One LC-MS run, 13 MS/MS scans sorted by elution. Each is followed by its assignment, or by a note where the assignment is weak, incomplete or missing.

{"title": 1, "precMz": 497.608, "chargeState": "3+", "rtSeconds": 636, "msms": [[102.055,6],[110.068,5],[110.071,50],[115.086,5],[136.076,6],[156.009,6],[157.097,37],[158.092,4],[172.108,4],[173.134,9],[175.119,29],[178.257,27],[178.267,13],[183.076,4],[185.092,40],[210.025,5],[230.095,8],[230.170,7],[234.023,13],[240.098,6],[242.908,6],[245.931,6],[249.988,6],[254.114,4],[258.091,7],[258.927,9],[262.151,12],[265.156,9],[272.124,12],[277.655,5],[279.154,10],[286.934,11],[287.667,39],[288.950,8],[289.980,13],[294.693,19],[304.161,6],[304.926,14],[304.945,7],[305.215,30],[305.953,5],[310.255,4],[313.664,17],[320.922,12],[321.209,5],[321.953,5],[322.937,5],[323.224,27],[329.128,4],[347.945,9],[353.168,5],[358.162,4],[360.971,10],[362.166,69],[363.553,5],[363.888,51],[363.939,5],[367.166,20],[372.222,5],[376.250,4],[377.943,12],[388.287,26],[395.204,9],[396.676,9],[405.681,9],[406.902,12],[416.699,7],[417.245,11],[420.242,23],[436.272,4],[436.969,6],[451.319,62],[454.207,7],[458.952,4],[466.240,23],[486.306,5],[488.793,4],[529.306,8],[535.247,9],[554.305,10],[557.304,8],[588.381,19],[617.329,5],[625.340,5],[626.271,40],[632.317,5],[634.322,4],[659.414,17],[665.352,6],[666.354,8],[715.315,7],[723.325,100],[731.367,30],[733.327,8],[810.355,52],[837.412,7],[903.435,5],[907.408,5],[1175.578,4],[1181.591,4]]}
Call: [+304.2071]-DH[+15.9949]C[+57.0215]VAHK[+304.2071], 40%
Observed mass: 1489.802 Da
Matched peaks:
110.071,immonium H
294.693,y2++
305.215,cleaved tag
358.162,b3-H2O++
367.166,b3++
416.699,b4++
420.242,b1+
451.319,y1+
588.381,y2+
659.414,y3+
715.315,b3-H2O+
733.327,b3+
903.435,b5+

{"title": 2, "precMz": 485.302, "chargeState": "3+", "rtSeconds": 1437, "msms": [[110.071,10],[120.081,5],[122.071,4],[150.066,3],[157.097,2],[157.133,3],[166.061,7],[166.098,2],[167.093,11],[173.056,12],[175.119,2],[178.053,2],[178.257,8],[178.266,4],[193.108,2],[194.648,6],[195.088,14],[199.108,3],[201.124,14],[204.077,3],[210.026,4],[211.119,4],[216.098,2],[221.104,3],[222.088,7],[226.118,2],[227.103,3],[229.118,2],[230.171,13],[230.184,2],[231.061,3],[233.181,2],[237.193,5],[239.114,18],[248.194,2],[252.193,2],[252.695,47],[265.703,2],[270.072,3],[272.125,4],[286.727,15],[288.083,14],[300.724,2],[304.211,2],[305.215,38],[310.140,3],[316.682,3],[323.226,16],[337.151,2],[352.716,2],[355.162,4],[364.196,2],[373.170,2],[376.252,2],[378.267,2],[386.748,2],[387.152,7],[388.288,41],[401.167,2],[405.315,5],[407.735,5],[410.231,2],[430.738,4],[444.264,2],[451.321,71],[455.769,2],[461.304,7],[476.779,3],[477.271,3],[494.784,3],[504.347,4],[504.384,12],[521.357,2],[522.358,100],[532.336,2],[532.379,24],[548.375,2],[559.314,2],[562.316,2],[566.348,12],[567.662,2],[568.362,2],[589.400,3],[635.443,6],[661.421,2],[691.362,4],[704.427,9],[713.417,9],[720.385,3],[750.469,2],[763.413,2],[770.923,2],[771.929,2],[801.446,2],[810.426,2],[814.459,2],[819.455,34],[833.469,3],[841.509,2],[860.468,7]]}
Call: K[+304.2071]VGDDIAK[+304.2071], 80%
Observed mass: 1452.884 Da
Matched peaks:
272.125,internal VGD
288.083,internal GDD
305.215,cleaved tag
352.716,b4++
387.152,internal VGDD
401.167,internal GDDI
405.315,a1+
410.231,b5++
451.321,y1+
504.347,y2-H2O+
504.384,a2+
522.358,y2+
532.379,b2+
589.400,b3+
635.443,y3+
704.427,b4+
750.469,y4+
801.446,b5-H2O+
819.455,b5+

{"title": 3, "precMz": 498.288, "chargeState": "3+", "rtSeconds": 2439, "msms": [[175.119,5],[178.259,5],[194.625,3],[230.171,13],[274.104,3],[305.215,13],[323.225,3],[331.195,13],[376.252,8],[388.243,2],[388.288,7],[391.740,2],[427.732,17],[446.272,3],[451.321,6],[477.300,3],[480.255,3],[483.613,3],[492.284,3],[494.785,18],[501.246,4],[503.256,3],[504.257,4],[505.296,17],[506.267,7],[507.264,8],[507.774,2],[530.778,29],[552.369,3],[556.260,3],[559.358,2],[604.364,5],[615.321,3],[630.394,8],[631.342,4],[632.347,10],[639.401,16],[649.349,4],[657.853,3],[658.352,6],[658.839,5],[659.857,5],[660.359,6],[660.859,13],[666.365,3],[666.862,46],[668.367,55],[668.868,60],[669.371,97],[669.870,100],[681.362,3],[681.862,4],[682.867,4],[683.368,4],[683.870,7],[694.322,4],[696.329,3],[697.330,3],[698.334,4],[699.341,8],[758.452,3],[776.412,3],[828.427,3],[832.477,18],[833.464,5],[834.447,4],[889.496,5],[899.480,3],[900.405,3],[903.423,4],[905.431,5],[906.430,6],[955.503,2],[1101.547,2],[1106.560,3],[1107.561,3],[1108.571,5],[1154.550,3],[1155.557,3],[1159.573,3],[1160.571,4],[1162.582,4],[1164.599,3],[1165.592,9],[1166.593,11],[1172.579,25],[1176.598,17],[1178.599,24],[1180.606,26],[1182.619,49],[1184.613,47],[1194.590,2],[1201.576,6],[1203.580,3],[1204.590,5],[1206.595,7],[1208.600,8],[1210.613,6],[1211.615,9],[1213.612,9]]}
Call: [+304.2071]-AEVLDSTK[+304.2071] + a sodium ion in place of a proton (+21.982 Da) (site open), 40%
Observed mass: 1491.842 Da
Matched peaks:
305.215,cleaved tag
376.252,b1+
451.321,y1+
477.300,a2+
492.284,precursor-H2O+++
494.785,y6++
505.296,b2+
552.369,y2+
604.364,b3+
639.401,y3+
776.412,y4+
889.496,y5+

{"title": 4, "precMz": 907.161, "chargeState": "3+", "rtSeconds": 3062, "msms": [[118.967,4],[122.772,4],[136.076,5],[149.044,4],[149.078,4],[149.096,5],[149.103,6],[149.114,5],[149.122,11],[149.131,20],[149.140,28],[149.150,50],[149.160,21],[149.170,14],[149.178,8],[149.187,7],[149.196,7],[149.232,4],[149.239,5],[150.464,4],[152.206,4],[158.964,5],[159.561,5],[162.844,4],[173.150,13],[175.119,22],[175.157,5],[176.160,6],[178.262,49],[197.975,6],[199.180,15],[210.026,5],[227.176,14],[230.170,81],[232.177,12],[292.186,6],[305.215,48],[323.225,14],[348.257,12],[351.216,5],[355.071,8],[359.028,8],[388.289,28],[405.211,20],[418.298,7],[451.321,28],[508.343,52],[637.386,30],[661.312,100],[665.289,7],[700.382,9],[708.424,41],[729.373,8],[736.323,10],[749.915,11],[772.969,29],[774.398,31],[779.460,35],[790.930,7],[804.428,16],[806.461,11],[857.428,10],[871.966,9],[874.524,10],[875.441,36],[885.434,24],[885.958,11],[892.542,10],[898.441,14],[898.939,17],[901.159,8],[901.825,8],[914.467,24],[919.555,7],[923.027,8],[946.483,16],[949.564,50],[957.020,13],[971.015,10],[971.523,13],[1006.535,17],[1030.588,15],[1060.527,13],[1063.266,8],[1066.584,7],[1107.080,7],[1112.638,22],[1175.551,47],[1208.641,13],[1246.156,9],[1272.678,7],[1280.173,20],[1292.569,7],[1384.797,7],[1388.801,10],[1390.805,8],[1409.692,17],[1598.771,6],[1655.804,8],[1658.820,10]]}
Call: [+304.2071]-D[-18.0106]GSDITANDK[+304.2071]YGLAAEGK[+304.2071], 35% or [+304.2071]-DGSD[-18.0106]ITANDK[+304.2071]YGLAAEGK[+304.2071], 35% or [+304.2071]-DGS[-18.0106]DITANDK[+304.2071]YGLAAEGK[+304.2071], 20%
These differ only in where the modification sits.
Protein match: Myosin-binding protein C, cardiac-type (Mybpc3, O70468)
Observed mass: 2718.461 Da
Matched peaks (top candidate):
136.076,immonium Y
305.215,cleaved tag
405.211,internal YGLA
451.321,y1+
508.343,y2+
637.386,y3+
661.312,b4+
708.424,y4+
772.969,y9++
774.398,b5+
779.460,y5+
804.428,b10++
857.428,b6-H2O+
874.524,y6-H2O+
875.441,b6+
885.958,b11++
892.542,y6+
901.159,precursor-H2O+++
914.467,b12++
923.027,y12++
946.483,b7+
949.564,y7+
971.015,b13++
971.523,b13++ M+1
1006.535,b14++
1060.527,b8+
1112.638,y8+
1175.551,b9+

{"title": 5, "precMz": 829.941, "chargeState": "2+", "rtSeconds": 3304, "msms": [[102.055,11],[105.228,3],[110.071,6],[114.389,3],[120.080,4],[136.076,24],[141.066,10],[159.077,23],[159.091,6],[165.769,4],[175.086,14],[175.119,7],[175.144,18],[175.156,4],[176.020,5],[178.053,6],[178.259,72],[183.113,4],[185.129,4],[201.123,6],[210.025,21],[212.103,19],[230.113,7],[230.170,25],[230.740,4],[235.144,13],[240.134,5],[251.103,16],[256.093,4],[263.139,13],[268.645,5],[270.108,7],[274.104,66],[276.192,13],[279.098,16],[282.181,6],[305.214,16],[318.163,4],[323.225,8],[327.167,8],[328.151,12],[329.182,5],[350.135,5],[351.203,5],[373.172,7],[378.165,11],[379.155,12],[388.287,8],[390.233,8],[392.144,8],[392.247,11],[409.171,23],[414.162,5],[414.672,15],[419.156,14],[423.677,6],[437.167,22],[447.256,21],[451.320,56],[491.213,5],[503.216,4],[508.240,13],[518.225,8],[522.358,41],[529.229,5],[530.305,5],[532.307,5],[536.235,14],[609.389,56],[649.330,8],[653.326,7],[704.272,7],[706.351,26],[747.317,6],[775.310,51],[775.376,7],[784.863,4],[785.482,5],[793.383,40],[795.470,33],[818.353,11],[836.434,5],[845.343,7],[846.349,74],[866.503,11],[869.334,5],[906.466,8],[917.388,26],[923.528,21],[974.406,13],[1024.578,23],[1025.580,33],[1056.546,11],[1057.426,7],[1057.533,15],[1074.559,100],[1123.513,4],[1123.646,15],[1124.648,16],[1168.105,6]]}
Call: SADYVVTGAWSAK[+304.2071], 99%
Bond coverage: 11 of 12
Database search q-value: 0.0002
Protein match: Phosphoserine aminotransferase (Psat1, Q99K85)
Observed mass: 1657.867 Da
Matched peaks:
136.076,immonium Y
141.066,b2-H2O+
159.077,b2+
159.091,immonium W
212.103,internal TGA-H2O
230.113,internal TGA
256.093,b3-H2O+
274.104,b3+
305.214,cleaved tag
329.182,internal VTGA
350.135,internal ADY
378.165,internal DYV
409.171,a4+
419.156,b4-H2O+
437.167,b4+
451.320,y1+
508.240,a5+
518.225,b5-H2O+
522.358,y2+
536.235,b5+
609.389,y3+
795.470,y4+
866.503,y5+
923.528,y6+
1024.578,y7+
1123.646,y8+
1124.648,y8+ M+1

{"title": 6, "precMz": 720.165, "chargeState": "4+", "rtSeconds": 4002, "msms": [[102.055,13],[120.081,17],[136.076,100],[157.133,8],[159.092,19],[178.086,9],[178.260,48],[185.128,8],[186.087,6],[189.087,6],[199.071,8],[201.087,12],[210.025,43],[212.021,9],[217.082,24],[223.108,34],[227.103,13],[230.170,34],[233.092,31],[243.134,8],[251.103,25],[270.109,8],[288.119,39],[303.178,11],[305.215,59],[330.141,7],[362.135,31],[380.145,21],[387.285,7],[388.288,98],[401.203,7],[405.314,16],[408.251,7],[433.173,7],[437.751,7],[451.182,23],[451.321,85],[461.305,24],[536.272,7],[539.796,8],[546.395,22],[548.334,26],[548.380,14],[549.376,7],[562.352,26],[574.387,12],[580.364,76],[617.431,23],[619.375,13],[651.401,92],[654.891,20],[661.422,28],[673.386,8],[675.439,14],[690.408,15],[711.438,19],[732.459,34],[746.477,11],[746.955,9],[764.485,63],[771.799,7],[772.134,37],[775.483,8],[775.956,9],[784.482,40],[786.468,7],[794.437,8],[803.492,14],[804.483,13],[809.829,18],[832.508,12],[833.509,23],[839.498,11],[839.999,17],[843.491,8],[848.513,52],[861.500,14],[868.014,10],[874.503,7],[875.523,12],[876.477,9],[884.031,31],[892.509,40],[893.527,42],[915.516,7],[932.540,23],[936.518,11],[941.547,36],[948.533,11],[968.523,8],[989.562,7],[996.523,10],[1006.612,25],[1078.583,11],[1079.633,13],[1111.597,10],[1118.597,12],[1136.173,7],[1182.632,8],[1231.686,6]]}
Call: YSEALK[+304.2071]DAQEK[+304.2071]LELAEK[+304.2071], 99%
Bond coverage: 14 of 16
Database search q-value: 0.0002
Observed mass: 2876.631 Da
Matched peaks:
102.055,immonium E
136.076,immonium Y
157.133,internal AL-CO
185.128,internal AL
189.087,internal SE-CO
199.071,internal SE-H2O
201.087,internal EA
217.082,internal SE
223.108,a2+
233.092,b2-H2O+
243.134,internal LE
251.103,b2+
270.109,internal SEA-H2O
288.119,internal SEA
305.215,cleaved tag
362.135,b3-H2O+
380.145,b3+
401.203,internal SEAL
433.173,b4-H2O+
451.182,b4+
451.321,y1+
546.395,internal LK[+304.2071]
548.334,internal K[+304.2071]D
562.352,y2-H2O+
580.364,y2+
617.431,internal ALK[+304.2071]
619.375,internal K[+304.2071]DA
651.401,y3+
661.422,internal LK[+304.2071]D
675.439,internal EK[+304.2071]L
690.408,internal QEK[+304.2071]
732.459,internal ALK[+304.2071]D
746.477,y4-H2O+
764.485,y4+
772.134,y12+++
775.483,y8-H2O++
784.482,y8++
803.492,internal QEK[+304.2071]L
804.483,internal EK[+304.2071]LE
809.829,y13+++
833.509,y14+++
839.999,y9-NH3++
848.513,y9++
875.523,y5-H2O+
884.031,y10++
893.527,y5+
932.540,y11-H2O++
936.518,b11++
941.547,y11++
1006.612,y6+
1111.597,b7+
1182.632,b8+

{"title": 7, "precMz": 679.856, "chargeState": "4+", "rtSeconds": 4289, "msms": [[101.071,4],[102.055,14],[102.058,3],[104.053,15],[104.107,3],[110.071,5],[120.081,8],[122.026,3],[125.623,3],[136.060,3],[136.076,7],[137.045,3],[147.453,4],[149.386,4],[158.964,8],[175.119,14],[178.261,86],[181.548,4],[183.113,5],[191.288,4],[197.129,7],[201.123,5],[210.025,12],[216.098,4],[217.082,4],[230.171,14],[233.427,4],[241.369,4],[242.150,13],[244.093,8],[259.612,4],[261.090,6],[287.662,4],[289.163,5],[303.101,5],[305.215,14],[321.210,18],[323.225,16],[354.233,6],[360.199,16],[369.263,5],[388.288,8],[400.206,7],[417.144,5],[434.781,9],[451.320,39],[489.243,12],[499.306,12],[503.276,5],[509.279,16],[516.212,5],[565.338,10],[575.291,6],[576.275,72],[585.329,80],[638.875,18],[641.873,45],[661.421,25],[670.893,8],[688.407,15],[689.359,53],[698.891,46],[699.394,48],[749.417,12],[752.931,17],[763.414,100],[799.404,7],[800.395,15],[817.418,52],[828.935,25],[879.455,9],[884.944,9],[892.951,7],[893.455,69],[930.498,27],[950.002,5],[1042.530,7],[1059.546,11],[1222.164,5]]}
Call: [+304.2071]-K[+304.2071]MEGDLNEMEIQLSQ[+0.9840]ANR picked at isotope +1, 90%
Bond coverage: 16 of 17
Observed mass: 2715.395 Da (M+1 peak)
Matched peaks:
101.071,immonium Q
102.055,immonium E
104.053,immonium M
175.119,y1+
183.113,internal LS-H2O
201.123,internal LS
216.098,internal NE-CO
217.082,internal SQ[+0.9840]
242.150,internal IQ
244.093,internal NE
261.090,internal ME
289.163,y2+
305.215,cleaved tag
360.199,y3+
369.263,b1++
400.206,y7-H2O++
434.781,b2++
489.243,y4+
499.306,b3++
576.275,y5+
585.329,b5++
641.873,b6++
689.359,y6+
698.891,b7++
699.394,b7++ M+1
763.414,b8++
799.404,y7-H2O+
800.395,y7-NH3+
817.418,y7+
828.935,b9++
884.944,b10-NH3++
893.455,b10++
930.498,y8+
950.002,b11++
1059.546,y9+

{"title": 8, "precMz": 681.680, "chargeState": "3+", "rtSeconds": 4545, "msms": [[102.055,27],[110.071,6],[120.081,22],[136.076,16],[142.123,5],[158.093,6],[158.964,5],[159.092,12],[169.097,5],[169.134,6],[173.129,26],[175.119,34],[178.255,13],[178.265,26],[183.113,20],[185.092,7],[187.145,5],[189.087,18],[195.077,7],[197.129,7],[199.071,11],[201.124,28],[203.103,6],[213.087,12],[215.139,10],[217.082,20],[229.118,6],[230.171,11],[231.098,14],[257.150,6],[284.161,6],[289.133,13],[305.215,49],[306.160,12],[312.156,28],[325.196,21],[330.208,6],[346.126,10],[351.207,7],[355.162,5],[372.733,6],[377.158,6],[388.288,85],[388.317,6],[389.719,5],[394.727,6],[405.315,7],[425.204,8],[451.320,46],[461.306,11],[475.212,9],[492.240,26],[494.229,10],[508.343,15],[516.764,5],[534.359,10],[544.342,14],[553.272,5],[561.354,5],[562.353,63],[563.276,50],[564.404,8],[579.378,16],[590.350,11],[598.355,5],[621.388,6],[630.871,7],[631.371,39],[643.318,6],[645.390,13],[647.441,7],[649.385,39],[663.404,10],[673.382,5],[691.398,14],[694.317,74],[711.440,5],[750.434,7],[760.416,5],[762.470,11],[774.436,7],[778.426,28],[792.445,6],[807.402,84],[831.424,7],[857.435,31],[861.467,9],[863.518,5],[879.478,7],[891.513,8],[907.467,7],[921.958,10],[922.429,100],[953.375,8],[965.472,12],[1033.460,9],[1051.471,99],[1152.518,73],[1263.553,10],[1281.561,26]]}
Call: LSEK[+304.2071]ETEDLMAWMR, 99%
Bond coverage: 13 of 13
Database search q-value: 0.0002
Protein match: Heat shock protein 75 kDa, mitochondrial (Trap1, Q9CQN1)
Observed mass: 2042.018 Da
Matched peaks:
102.055,immonium E
158.093,y1-NH3+
159.092,immonium W
173.129,a2+
175.119,y1+
183.113,b2-H2O+
189.087,internal SE-CO
199.071,internal SE-H2O
201.124,b2+
203.103,internal ET-CO
213.087,internal ET-H2O
217.082,internal SE
229.118,internal DL
231.098,internal ET
289.133,y2-NH3+
305.215,cleaved tag
306.160,y2+
312.156,b3-H2O+
346.126,internal TED
372.733,b4-H2O++
475.212,y3-NH3+
492.240,y3+
534.359,internal EK[+304.2071]-CO
544.342,internal EK[+304.2071]-H2O
562.353,internal EK[+304.2071]
563.276,y4+
631.371,internal SEK[+304.2071]-H2O
645.390,internal K[+304.2071]ET-H2O
649.385,internal SEK[+304.2071]
663.404,internal K[+304.2071]ET
673.382,internal EK[+304.2071]E-H2O
691.398,internal EK[+304.2071]E
694.317,y5+
762.470,b4+
778.426,internal SEK[+304.2071]E
792.445,internal EK[+304.2071]ET
807.402,y6+
857.435,y11++
863.518,a5+
891.513,b5+
921.958,y12++
922.429,y7+
965.472,y13++
1033.460,y8-H2O+
1051.471,y8+
1152.518,y9+
1263.553,y10-H2O+
1281.561,y10+

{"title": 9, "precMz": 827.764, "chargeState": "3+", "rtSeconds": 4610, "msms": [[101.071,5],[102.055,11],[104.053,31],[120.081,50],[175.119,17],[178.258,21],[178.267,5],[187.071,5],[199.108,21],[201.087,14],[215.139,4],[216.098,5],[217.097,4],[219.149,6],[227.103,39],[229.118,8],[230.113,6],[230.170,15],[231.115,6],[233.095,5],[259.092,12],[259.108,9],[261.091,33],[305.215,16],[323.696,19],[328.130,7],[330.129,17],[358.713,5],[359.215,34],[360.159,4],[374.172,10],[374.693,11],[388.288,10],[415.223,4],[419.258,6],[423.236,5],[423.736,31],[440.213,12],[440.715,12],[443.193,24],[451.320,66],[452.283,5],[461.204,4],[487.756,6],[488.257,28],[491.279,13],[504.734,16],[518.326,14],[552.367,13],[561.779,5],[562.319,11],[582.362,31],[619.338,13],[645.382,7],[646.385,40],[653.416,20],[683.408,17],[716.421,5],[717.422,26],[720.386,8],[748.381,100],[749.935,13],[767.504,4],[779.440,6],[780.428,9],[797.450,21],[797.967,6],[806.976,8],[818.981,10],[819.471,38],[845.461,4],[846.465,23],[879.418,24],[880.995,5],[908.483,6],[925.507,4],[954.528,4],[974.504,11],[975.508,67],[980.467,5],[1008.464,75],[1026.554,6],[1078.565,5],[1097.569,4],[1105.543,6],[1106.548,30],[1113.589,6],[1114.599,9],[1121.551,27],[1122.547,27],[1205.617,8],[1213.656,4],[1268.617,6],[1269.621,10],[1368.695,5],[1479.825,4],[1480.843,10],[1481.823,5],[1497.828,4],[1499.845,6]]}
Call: [+304.2071]-GEAGEMELFVSTQNTMK[+304.2071] picked at isotope +1, 99%
Bond coverage: 15 of 16
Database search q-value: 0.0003
Protein match: Xanthine dehydrogenase/oxidase (Xdh, Q00519)
Observed mass: 2480.270 Da (M+1 peak)
Matched peaks:
101.071,immonium Q
102.055,immonium E
104.053,immonium M
120.081,immonium F
305.215,cleaved tag
374.172,internal MEL
451.320,y1+
491.279,b2+
562.319,b3+
582.362,y2+
619.338,b4+
683.408,y3+
720.386,a5+
748.381,b5+
779.440,y4-H2O+
780.428,y4-NH3+
797.450,y4+
879.418,b6+
908.483,y5-NH3+
925.507,y5+
980.467,a7+
1008.464,b7+
1026.554,y6+
1113.589,y7+
1114.599,y7+ M+1
1121.551,b8+
1122.547,b8+ M+1
1268.617,b9+
1269.621,b9+ M+1

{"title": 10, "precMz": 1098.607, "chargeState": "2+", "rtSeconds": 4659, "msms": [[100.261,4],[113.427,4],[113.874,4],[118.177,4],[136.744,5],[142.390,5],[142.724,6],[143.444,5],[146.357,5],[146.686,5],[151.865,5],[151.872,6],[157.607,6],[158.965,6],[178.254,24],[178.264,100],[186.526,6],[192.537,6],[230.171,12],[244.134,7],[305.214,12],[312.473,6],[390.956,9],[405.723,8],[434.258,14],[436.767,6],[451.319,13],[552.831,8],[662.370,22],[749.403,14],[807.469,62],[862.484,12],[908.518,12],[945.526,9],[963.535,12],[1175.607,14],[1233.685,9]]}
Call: [+304.2071]-ELDSITPDITP[+15.9949]GWK[+304.2071], 65% or [+304.2071]-ELDSITPDITPGW[+15.9949]K[+304.2071], 10%
These differ only in where the modification sits.
Observed mass: 2195.199 Da
Matched peaks (top candidate):
305.214,cleaved tag
434.258,b1+
451.319,y1+
662.370,b3+
749.403,b4+
807.469,y4+
862.484,b5+
908.518,y5+
945.526,b6-H2O+
963.535,b6+
1175.607,b8+
1233.685,y8+

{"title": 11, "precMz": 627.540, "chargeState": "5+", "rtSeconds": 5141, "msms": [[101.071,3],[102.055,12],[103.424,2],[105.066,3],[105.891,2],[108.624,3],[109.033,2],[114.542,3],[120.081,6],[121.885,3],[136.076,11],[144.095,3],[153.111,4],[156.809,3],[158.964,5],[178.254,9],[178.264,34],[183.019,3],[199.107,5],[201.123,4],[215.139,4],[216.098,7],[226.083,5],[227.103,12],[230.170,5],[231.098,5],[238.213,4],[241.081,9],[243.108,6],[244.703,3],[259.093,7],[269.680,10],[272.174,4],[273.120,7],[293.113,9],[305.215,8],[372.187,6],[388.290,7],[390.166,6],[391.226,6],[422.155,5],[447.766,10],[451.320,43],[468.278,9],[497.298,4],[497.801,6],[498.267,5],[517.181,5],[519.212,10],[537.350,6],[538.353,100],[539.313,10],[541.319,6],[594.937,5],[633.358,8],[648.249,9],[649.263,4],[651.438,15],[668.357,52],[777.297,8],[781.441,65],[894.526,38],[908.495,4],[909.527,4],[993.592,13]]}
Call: [+304.2071]-YAELLVSQGVVNQPEYEEEISK[+304.2071] picked at isotope +1, 90%
Bond coverage: 10 of 21
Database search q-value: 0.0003
Protein match: 2-oxoglutarate dehydrogenase complex component E1 (Ogdh, Q60597)
Observed mass: 3132.664 Da (M+1 peak)
Matched peaks:
101.071,immonium Q
102.055,immonium E
136.076,immonium Y
199.107,internal PE-CO
201.123,internal IS
216.098,internal SQ
227.103,internal PE
231.098,internal EE-CO
241.081,internal EE-H2O
243.108,internal NQ
259.093,internal EE
269.680,y2++
273.120,internal SQG
293.113,internal EY
305.215,cleaved tag
372.187,internal VSQG
390.166,internal PEY
422.155,internal EYE
451.320,y1+
468.278,b1+
519.212,internal PEYE
538.353,y2+
539.313,b2+
648.249,internal PEYEE
651.438,y3+
668.357,b3+
777.297,internal PEYEEE
781.441,b4+
894.526,b5+
909.527,y5+
993.592,b6+

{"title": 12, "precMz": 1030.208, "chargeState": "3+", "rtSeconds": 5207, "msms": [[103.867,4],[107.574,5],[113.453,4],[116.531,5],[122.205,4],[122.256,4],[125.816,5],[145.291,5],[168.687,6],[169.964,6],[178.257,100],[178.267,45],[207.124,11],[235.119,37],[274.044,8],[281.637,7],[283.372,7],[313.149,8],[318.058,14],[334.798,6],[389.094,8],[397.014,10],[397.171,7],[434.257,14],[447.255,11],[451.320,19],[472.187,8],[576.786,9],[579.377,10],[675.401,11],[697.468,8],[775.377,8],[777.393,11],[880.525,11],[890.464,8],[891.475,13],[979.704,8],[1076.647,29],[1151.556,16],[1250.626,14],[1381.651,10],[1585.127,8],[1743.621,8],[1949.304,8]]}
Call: [+304.2071]-ELQSEMEVMAPDPHLPVGMIQK[+304.2071] picked at isotope +1, 90%
Bond coverage: 9 of 21
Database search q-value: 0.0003
Protein match: Leiomodin-3 (Lmod3, E9QA62)
Observed mass: 3087.602 Da (M+1 peak)
Matched peaks:
434.257,b1+
451.320,y1+
579.377,y2+
675.401,b3+
880.525,y5+
891.475,b5+
1076.647,y7+
1151.556,b7+
1250.626,b8+

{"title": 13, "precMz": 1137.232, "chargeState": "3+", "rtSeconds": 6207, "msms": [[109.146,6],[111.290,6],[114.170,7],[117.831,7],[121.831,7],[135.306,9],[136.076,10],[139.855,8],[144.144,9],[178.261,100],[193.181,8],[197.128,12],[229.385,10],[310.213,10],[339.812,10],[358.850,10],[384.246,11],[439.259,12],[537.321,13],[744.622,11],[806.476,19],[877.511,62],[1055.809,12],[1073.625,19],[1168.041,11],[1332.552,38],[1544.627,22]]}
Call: [+304.2071]-SFPVAAPVLC[+57.0215]IEYIPDPEEEAEGAEESR picked at isotope +1, 60%
Observed mass: 3408.674 Da (M+1 peak)
Matched peaks:
136.076,immonium Y
310.213,internal PVL
806.476,b5+
877.511,b6+
1073.625,b8+
1332.552,y12+
1544.627,y14+

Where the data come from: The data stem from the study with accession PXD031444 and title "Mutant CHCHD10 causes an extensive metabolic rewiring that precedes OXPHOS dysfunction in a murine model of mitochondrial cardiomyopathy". The sample comes from Mus musculus. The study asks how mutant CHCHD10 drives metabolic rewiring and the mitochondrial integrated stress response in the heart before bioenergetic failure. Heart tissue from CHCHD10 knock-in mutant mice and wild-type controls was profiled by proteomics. The sample: material: heart. Digest: trypsin. Data were collected with HCD fragmentation on Orbitrap Fusion Lumos.